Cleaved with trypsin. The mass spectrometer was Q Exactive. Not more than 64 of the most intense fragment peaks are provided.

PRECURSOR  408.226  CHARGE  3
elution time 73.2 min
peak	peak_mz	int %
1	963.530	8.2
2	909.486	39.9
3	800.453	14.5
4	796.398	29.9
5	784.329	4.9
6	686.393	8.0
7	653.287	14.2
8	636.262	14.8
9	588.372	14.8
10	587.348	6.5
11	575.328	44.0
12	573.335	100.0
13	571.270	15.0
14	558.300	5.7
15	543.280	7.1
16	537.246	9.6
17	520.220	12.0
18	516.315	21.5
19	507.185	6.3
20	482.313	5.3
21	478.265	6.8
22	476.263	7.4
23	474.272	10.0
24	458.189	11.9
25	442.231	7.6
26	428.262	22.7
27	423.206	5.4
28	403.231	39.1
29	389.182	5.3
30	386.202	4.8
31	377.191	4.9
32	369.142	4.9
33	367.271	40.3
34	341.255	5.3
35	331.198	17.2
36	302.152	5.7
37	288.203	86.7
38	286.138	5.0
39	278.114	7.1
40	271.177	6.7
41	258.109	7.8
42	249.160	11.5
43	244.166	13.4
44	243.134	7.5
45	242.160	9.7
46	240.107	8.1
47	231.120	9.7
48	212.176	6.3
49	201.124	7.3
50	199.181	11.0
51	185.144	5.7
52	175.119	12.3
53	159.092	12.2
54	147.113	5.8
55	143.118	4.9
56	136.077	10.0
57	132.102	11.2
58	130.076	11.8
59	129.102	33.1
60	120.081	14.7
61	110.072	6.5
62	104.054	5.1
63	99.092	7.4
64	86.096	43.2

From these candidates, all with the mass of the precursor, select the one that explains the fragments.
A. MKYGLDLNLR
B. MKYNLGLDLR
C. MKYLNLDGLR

Answer: B (MKYNLGLDLR).

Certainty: very strong, 99%
Explained peaks:
  573.335 y5
  288.203 y2
  86.096 immonium L/I
  403.231 y3
  516.315 y4
  175.119 y1
  520.220 b4-NH3
  136.077 immonium Y
  537.246 b4
  963.530 y8
  271.177 y2-NH3
  423.206 b3
  104.054 immonium M
  286.138 int. GLD
  386.202 y3-NH3